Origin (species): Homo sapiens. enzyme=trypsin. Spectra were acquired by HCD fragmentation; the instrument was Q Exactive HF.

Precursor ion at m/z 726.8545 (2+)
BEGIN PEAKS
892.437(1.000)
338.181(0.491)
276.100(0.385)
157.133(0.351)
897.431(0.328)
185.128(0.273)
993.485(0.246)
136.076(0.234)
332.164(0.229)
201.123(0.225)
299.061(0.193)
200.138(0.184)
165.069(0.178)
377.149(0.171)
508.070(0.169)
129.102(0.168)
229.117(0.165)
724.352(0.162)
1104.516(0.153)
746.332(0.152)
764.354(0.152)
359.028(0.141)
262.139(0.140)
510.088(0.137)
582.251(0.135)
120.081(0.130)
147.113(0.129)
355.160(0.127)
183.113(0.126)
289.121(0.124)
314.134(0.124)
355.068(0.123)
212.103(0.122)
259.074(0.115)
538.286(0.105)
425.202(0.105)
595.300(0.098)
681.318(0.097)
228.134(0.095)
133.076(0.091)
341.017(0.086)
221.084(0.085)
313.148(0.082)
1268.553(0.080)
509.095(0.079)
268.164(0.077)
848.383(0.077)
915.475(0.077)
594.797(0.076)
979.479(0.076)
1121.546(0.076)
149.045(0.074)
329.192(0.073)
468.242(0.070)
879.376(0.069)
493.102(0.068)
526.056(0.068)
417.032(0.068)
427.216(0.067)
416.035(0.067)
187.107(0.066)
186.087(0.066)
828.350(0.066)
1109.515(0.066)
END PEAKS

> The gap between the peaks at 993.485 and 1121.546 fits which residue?
The peaks are 128.061 apart, matching glutamine (Q) with residue mass 128.059.

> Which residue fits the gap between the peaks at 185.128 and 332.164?
Difference 147.036, in line with methionine (M) with oxidation (residue mass 147.035).

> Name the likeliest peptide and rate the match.
1. AIM[+15.9949]QTPAGELYDK	99%

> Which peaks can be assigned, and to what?
129.102 y1-H2O
136.076 imm(Y)
147.113 y1
157.133 a2
185.128 b2
262.139 y2
268.164 b3-CH4SO
332.164 b3
355.160 internal-PAGE
377.149 internal-M[+15.9949]QT
425.202 y3
468.242 internal-PAGEL
538.286 y4
724.352 y6
892.437 y8
993.485 y9
1104.516 y10-NH3
1121.546 y10

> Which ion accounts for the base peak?
Assignment for m/z 892.437: y8, i.e. the last 8 residues (PAGELYDK), charge 1+.

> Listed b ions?
b2 and b3.